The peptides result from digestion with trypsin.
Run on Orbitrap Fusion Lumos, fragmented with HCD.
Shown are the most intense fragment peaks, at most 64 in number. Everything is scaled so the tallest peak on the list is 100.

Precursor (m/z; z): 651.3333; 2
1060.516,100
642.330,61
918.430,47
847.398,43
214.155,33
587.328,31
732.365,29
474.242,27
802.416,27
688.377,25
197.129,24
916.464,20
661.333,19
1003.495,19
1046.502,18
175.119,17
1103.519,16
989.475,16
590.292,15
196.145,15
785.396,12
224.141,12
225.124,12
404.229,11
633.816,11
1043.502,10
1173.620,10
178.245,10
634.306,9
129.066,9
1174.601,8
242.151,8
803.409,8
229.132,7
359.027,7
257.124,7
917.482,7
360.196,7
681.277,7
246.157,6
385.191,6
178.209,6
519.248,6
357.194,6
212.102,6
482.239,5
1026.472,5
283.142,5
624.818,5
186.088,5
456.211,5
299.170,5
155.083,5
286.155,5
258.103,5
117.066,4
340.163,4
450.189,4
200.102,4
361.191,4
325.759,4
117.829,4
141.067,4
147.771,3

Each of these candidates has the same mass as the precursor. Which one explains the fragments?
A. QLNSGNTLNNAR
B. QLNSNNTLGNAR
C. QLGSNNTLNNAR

Option C. Matched b and y ion counts: 10 for A, 6 for B and 12 for C.

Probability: 99%
What each peak is: 175.119 -> y1; 186.088 -> NA internal; 214.155 -> a2; 224.141 -> b2-H2O; 225.124 -> b2-NH3; 229.132 -> y2-NH3; 242.151 -> b2; 246.157 -> y2; 299.170 -> b3; 360.196 -> y3; 474.242 -> y4; 482.239 -> b5-H2O; 587.328 -> y5; 642.330 -> precursor-H2O 2+; 688.377 -> y6; 785.396 -> y7-NH3; 802.416 -> y7; 916.464 -> y8; 1003.495 -> y9; 1043.502 -> y10-NH3; 1060.516 -> y10